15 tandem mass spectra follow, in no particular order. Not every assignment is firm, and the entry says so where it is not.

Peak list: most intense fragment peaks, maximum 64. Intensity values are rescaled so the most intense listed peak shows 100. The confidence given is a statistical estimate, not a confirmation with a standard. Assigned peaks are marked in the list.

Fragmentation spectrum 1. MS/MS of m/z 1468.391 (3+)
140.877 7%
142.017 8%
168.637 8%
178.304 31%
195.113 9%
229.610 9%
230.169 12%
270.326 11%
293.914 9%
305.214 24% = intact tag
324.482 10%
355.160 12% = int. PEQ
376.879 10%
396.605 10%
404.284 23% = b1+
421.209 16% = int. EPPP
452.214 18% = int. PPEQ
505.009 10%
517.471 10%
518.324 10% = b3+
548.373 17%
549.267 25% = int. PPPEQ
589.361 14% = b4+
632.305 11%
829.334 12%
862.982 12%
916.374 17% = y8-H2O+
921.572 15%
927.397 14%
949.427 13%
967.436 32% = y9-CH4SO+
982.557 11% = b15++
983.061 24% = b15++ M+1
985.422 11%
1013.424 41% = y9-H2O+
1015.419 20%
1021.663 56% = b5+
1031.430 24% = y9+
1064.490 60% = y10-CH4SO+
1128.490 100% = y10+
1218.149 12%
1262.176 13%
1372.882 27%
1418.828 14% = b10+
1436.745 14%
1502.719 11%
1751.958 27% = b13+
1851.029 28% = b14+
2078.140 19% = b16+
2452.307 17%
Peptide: (tmtpro)-VGGAK(tmtpro)PAGGDFGEVLNSTANATSTMTTEPPPEQM(ox)TESP at M+2
Match confidence: 0.45
Other candidates: (tmtpro)-VGGAK(tmtpro)PAGGDFGEVLNSTANATSTMTTEPPP(ox)EQMTESP at M+2 (0.15); (tmtpro)-VGGAK(tmtpro)PAGGDFGEVLNSTANATSTMTTEPPPEQMTESP(ox) at M+2 (0.15); (tmtpro)-VGGAK(tmtpro)PAGGDFGEVLNSTANATSTMTTEPP(ox)PEQMTESP at M+2 (0.05)

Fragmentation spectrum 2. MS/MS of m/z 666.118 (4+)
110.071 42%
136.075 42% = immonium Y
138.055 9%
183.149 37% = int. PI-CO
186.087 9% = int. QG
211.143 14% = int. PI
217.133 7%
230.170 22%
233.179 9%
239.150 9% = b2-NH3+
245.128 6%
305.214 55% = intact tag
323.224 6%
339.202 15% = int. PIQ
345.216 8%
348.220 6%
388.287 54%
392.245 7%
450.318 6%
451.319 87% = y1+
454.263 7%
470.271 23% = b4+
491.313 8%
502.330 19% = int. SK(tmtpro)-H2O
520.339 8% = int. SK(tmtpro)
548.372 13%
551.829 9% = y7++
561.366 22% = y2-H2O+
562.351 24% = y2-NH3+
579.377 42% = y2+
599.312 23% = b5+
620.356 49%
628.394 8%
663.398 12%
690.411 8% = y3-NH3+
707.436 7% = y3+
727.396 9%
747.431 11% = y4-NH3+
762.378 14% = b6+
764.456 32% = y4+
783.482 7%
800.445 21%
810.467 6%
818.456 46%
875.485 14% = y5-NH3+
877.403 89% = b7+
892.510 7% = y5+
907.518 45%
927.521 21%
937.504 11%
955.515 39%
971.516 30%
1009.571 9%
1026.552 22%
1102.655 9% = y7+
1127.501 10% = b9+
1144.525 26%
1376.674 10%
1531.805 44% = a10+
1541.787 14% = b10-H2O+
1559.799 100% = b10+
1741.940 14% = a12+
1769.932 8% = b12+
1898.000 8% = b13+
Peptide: VRVDEYDYSK(tmtpro)PIQGQQK(tmtpro)
Match confidence: 0.99
Modifications: a TMTpro tag on K10 and a TMTpro tag on K17
Chemical formula: C106[13C]14H191N27[15N]4O36
Calculated mass: 2660.4419 Da
Matched intensity: 59%
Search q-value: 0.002

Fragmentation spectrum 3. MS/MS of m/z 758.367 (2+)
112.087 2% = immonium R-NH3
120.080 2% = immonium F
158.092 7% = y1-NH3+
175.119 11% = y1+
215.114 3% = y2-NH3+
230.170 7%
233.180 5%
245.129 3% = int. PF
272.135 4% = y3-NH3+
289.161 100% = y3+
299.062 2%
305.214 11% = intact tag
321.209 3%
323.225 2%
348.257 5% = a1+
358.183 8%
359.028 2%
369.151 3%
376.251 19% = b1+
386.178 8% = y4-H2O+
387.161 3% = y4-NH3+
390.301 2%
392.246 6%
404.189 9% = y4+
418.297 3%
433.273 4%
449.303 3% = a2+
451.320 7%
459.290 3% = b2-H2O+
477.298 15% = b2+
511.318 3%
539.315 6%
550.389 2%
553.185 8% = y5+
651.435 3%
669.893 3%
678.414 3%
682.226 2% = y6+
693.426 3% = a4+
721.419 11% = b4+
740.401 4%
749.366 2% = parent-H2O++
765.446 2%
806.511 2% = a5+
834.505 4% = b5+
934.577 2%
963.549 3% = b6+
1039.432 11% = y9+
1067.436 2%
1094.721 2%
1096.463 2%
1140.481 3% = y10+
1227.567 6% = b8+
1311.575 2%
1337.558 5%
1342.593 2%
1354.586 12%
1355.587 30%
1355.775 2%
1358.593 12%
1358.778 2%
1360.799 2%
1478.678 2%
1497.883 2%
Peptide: [+304.2071]-ATPFIEC[+45.9877]N[+0.9840]GGR
Match confidence: 0.90

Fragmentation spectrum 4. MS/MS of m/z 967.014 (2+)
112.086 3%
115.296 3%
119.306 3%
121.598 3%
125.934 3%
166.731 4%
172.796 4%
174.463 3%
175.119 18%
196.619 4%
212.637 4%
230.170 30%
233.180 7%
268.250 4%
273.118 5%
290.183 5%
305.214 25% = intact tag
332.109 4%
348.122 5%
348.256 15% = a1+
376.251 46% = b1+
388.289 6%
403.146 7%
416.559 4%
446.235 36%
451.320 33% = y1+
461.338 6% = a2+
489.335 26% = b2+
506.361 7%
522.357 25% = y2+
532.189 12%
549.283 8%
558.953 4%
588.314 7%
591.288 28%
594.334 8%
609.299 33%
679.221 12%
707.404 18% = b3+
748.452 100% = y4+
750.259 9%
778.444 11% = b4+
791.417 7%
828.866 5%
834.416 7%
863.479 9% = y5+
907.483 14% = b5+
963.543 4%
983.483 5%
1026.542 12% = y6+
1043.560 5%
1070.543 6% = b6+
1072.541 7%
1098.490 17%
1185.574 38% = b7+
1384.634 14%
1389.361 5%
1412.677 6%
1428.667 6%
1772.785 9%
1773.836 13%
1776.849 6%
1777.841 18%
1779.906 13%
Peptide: (tmtpro)-AIW(diox)AEYDPEAK(tmtpro)
Match confidence: 0.90
Modifications: a TMTpro tag on the N-terminus, dioxidation on W3 and a TMTpro tag on K11
Chemical formula: C76[13C]14H135N15[15N]4O27
Calculated mass: 1932.0126 Da
Matched intensity: 46%
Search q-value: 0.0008

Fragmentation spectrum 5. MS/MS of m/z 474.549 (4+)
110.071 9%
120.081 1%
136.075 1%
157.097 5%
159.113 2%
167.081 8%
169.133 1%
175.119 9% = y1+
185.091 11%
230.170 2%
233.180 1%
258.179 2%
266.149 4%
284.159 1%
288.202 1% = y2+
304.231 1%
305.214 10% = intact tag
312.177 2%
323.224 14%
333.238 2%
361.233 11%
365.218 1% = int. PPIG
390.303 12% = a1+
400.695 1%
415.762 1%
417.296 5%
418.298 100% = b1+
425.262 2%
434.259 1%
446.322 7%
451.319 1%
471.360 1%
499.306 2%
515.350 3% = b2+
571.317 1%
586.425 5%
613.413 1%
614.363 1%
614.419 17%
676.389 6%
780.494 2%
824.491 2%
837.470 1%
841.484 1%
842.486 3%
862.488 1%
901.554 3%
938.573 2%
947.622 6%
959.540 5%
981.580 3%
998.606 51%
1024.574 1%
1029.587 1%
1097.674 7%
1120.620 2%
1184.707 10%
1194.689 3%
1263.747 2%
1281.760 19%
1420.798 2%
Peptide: (tmtpro)-IPPPIGTERLARIR at M+2
Match confidence: 0.98
Modifications: a TMTpro tag on the N-terminus
Chemical formula: C79[13C]7H150N24[15N]2O21
Calculated mass: 1892.1644 Da
Matched intensity: 34%
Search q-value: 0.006

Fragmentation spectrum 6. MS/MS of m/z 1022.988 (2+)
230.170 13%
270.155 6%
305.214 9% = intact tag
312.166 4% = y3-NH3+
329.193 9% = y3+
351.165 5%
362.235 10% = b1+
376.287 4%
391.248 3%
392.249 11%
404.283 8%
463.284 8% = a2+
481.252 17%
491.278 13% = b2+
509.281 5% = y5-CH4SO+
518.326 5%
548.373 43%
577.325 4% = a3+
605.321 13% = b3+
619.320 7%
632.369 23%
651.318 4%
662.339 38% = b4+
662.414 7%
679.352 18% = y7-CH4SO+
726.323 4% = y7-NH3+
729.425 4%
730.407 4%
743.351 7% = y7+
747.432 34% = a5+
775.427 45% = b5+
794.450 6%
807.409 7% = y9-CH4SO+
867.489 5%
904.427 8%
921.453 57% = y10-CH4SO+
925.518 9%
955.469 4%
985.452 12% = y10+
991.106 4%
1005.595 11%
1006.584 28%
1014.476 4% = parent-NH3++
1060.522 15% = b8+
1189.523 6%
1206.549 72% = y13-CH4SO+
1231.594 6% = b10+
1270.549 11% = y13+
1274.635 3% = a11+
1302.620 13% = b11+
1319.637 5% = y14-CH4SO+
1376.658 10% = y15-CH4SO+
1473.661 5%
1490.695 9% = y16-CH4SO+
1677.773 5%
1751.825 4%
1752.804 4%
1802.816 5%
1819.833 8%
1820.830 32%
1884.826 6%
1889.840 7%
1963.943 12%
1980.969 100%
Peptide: (tmtpro)-GENGLP(ox)GDNGAP(ox)GPM(ox)GPR
Match confidence: 0.60
Other candidates: (tmtpro)-GENGLP(ox)GDNGAP(ox)GP(ox)MGPR (0.10)

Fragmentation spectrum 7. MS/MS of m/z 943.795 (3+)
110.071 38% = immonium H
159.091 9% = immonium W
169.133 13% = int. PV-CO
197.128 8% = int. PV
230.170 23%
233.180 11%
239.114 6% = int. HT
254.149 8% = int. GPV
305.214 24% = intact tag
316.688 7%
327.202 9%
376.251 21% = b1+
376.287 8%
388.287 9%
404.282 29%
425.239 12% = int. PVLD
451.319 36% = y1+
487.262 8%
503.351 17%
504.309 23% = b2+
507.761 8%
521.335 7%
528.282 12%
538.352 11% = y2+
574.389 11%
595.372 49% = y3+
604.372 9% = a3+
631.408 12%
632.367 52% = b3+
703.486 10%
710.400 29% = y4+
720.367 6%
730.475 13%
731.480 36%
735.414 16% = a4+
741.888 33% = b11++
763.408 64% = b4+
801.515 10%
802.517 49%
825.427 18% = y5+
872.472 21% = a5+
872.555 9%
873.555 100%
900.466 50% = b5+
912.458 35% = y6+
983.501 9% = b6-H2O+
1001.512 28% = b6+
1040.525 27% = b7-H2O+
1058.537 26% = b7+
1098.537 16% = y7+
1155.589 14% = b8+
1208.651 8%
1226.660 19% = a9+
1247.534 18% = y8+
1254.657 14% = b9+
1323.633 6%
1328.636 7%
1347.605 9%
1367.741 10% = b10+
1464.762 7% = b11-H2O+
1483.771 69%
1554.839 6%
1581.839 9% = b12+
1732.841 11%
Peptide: [+304.2071]-AQQMHTGPVLDVC[+45.9877]WSDDGSK[+304.2071] at M+1
Match confidence: 0.90

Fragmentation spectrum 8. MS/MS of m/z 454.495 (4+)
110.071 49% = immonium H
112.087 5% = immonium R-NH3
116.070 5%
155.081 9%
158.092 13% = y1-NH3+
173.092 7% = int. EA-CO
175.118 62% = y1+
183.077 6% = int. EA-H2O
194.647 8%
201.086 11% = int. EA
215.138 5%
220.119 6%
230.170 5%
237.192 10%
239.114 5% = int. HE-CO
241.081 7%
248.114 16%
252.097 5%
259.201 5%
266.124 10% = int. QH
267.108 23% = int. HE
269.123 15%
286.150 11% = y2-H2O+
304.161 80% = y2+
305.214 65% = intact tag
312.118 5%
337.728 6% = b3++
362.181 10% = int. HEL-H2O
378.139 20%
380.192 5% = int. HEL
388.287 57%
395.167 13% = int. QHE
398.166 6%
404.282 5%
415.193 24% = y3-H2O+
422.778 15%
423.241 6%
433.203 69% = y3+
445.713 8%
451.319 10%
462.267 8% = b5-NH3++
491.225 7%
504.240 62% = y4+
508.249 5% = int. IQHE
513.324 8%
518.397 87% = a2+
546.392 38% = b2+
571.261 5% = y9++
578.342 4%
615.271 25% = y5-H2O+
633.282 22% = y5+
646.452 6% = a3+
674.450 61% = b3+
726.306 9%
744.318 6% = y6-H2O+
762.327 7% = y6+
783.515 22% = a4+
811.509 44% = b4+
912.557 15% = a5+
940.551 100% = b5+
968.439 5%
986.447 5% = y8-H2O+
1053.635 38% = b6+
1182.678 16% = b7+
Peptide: K(tmtpro)IQHELEEAEER
Match confidence: 0.50
Other candidates: K(tmtpro)LQHELEEAEER (0.50)

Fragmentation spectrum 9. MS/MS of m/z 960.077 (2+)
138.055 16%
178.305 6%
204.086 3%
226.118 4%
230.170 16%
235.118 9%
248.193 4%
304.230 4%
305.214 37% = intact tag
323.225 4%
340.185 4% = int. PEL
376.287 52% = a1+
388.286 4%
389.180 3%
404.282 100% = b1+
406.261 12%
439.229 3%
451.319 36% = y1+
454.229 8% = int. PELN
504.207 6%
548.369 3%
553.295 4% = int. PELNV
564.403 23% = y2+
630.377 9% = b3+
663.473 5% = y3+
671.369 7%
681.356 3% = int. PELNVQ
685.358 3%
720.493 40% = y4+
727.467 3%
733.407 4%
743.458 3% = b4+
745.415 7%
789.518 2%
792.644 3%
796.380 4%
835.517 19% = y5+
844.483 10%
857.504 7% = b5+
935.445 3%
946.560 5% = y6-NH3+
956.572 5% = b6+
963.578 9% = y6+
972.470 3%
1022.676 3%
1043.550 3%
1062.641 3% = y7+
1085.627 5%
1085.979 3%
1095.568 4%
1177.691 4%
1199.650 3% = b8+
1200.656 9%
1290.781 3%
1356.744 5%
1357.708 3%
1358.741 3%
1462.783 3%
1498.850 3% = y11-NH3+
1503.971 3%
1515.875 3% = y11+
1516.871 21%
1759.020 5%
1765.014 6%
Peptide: (tmtpro)-VPELNVQN(deam)GVLK(tmtpro)
Match confidence: 0.99
Modifications: a TMTpro tag on the N-terminus, deamidation on N8 and a TMTpro tag on K12
Chemical formula: C74[13C]14H149N17[15N]4O25
Calculated mass: 1918.1385 Da
Matched intensity: 63%
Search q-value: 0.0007

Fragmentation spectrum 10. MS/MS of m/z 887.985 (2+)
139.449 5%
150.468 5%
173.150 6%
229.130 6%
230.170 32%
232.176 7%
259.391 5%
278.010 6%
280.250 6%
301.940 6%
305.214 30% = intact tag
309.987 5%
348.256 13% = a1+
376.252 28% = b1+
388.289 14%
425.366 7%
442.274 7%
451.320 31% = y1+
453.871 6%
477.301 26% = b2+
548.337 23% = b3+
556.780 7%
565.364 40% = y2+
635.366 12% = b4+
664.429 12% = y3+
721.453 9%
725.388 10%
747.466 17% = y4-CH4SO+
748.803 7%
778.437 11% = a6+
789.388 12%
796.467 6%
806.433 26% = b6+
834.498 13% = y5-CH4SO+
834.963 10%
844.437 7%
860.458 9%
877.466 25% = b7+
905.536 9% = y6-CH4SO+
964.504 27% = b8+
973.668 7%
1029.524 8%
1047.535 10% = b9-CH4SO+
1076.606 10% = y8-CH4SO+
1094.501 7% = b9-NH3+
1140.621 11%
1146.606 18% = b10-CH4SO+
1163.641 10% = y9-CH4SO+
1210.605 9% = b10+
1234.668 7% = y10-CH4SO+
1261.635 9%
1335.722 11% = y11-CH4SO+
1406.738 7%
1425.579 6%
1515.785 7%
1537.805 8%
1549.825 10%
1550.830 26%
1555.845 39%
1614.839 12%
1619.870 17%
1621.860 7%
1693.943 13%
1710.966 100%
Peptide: (tmtpro)-ATASGNASM(ox)VNK(tmtpro)
Match confidence: 0.99
Modifications: a TMTpro tag on the N-terminus, oxidation on M9 and a TMTpro tag on K12
Chemical formula: C61[13C]14H129N17[15N]4O25S
Calculated mass: 1773.9540 Da
Matched intensity: 47%
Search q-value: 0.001

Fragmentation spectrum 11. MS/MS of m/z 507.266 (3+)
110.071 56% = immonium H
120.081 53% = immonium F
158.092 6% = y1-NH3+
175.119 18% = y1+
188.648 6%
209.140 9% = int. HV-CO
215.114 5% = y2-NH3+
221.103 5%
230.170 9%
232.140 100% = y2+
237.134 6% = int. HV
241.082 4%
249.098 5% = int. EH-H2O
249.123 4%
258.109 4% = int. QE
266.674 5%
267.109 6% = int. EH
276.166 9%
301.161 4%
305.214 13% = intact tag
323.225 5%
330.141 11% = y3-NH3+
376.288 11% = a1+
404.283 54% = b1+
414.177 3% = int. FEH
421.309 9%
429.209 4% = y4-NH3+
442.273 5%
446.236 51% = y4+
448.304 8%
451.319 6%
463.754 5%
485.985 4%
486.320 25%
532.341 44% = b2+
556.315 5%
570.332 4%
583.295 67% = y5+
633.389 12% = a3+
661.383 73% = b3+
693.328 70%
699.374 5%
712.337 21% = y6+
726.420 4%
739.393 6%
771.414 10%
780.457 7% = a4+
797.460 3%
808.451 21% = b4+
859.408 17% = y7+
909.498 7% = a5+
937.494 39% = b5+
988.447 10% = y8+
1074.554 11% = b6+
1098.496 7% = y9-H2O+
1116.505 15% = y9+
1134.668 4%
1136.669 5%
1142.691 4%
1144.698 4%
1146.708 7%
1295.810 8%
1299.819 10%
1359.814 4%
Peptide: (tmtpro)-VQEFEHVN(deam)GR
Match confidence: 0.99
Modifications: a TMTpro tag on the N-terminus and deamidation on N8
Chemical formula: C60[13C]7H103N17[15N]2O21
Calculated mass: 1518.7751 Da
Matched intensity: 74%
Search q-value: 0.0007

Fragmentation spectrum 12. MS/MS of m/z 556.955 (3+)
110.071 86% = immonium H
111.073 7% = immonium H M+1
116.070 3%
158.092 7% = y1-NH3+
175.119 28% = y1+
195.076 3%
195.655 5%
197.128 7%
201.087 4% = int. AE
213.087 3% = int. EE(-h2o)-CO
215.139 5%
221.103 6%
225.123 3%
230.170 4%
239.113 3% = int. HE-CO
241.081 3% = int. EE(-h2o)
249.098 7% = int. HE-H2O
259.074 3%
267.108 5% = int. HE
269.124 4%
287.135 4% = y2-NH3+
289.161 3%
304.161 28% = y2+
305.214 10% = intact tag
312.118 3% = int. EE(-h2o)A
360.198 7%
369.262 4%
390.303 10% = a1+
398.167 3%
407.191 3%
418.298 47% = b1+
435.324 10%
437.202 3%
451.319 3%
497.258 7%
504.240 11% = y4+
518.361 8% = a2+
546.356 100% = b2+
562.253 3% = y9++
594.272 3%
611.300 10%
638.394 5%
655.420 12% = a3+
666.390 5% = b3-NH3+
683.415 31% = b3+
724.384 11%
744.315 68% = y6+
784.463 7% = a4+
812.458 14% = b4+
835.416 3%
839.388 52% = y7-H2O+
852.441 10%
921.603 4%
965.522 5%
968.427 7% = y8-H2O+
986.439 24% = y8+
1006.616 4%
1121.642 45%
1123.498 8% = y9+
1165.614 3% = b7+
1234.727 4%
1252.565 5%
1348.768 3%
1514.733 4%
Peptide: (tmtpro)-IQHELEE(-h2o)AEER
Match confidence: 0.35
Other candidates: (tmtpro)-IQHELE(-h2o)EAEER (0.25); (tmtpro)-LQHELE(-h2o)EAEER (0.25)

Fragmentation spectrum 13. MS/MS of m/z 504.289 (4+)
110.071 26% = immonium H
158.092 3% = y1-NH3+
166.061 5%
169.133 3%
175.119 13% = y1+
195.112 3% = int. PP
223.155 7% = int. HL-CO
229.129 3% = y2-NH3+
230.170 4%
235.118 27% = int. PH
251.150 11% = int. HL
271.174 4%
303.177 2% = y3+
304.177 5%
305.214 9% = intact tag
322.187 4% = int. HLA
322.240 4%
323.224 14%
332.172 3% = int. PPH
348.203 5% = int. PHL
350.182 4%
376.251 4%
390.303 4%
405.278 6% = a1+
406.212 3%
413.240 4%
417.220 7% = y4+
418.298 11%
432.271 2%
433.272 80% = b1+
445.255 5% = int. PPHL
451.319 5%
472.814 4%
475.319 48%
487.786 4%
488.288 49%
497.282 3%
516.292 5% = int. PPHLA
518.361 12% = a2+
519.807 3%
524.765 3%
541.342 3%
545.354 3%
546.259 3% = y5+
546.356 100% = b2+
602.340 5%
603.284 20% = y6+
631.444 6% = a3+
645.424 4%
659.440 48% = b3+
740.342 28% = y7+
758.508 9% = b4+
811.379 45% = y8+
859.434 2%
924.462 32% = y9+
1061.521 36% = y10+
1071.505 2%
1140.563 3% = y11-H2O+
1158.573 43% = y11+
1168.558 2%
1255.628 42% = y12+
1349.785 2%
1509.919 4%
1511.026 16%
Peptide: (tmtpro)-QLIVPPHLAHGENGAR at M+1
Match confidence: 0.99
Modifications: a TMTpro tag on the N-terminus
Chemical formula: C83[13C]7H146N26[15N]2O24
Calculated mass: 2012.1240 Da
Matched intensity: 74%
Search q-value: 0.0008

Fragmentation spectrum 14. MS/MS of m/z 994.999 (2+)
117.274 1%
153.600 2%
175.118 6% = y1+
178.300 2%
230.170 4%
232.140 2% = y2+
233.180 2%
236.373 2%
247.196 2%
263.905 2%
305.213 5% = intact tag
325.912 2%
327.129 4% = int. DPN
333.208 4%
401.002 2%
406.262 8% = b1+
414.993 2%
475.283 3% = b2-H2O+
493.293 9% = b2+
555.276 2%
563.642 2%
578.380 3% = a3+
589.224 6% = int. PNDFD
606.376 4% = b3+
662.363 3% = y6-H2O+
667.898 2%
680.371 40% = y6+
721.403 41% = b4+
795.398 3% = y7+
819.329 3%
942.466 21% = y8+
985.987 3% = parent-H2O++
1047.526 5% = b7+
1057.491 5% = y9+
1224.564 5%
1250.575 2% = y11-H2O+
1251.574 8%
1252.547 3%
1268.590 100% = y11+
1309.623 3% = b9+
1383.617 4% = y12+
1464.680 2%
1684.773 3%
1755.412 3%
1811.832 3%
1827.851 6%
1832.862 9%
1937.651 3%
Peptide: (tmtpro)-TSLDPNDFDFTVTGR
Match confidence: 0.99
Modifications: a TMTpro tag on the N-terminus
Chemical formula: C81[13C]7H134N20[15N]2O30
Calculated mass: 1987.9812 Da
Matched intensity: 77%
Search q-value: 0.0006

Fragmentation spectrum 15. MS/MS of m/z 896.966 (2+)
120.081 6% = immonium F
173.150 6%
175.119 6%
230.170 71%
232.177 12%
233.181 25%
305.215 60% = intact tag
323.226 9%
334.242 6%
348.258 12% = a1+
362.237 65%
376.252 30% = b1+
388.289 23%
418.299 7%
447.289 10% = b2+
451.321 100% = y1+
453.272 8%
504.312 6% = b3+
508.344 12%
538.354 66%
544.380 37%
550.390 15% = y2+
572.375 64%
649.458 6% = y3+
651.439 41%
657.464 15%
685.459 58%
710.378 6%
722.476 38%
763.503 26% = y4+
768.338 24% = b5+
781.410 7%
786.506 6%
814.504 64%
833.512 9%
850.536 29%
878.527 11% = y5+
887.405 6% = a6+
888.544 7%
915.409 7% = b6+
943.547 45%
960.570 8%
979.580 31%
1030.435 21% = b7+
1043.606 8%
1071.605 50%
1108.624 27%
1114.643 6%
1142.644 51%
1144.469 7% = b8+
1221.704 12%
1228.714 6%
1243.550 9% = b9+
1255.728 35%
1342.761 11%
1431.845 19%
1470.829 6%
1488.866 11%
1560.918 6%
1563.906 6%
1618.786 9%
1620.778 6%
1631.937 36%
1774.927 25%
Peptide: [+304.2071]-AAGC[+45.9877]DFN[+0.9840]NVVK[+304.2071]
Match confidence: 0.90

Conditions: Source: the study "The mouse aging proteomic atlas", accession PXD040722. The sample comes from Mus musculus. Proteomic atlas of aging across eight mouse tissues (aorta, brain, heart, kidney, liver, lung, gastrocnemius muscle, abdominal skin) from male mice aged 6, 15, 24 and 30 months, with 4 biological replicates per age. Whole-tissue lysates and, for five tissues, a low-soluble protein-enriched fraction were analysed with TMT16plex labelling, so each multiplexed run combines all ages. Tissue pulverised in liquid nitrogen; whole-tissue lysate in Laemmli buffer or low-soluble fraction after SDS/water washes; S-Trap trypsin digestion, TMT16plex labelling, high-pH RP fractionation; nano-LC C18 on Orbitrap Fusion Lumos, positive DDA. The protein sample was treated with trypsin for digestion. The instrument used was Orbitrap Fusion Lumos.